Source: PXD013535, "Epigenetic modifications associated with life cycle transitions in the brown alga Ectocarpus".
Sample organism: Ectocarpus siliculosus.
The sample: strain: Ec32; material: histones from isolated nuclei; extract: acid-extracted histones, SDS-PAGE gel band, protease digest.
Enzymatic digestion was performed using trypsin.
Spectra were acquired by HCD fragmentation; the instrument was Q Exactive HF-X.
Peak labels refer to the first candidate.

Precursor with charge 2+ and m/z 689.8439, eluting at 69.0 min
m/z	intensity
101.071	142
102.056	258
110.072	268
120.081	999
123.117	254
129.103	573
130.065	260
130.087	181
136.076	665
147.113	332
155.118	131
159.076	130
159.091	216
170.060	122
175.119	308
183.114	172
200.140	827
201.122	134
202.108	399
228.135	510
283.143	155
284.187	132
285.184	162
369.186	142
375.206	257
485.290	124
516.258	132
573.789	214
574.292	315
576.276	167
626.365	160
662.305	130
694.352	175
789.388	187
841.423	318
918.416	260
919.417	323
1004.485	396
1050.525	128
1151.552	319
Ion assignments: imm E (102.056); imm F (120.081); y1-H2O (129.103); y1-NH3 (130.087); imm Y (136.076); y1 (147.113); a2 (200.140); b2 (228.135); b3 (375.206); y8 2+ (576.276); y5 (694.352); y6 (841.423); y7 (1004.485); y8 (1151.552)
Best candidate: NLFYFFDREK [confident, 99%]
Mods: none | Theoretical neutral mass: 1377.6717 Da | Precursor error: +1.1 ppm | Bond coverage: 5 of 9 | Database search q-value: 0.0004 | From protein: Uncharacterized protein (Esi_0023_0084, D8LIW7) | Organism: Ectocarpus siliculosus | Order not shown by the fragments: N1-L2, F6-E9